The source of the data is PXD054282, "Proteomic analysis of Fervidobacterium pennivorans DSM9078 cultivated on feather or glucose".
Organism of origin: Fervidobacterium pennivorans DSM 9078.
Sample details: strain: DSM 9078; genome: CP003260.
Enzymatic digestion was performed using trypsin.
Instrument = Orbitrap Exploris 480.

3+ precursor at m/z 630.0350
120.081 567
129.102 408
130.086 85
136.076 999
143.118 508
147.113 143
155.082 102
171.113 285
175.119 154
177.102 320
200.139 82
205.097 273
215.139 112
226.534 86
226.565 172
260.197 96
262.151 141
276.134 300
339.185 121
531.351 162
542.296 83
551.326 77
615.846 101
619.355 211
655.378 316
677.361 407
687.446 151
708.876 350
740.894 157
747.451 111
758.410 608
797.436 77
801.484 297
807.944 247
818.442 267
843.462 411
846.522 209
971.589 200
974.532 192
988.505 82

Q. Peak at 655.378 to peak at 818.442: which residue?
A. Subtraction gives 163.064, which matches the residue mass of tyrosine (Y) (163.063).

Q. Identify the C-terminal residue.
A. Lysine (K)

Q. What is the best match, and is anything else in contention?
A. KNGLEIYVGINGVTGILK
Match confidence: very high, 99%

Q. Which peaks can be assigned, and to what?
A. 147.113 y1, 260.197 y2, 531.351 y5, 687.446 y7, 801.484 y8, 971.589 y10, 542.296 b5, 655.378 b6, 818.442 b7, 974.532 b9, 758.410 b15^2, 129.102 y1-H2O, 130.086 y1-NH3, 136.076 immonium Y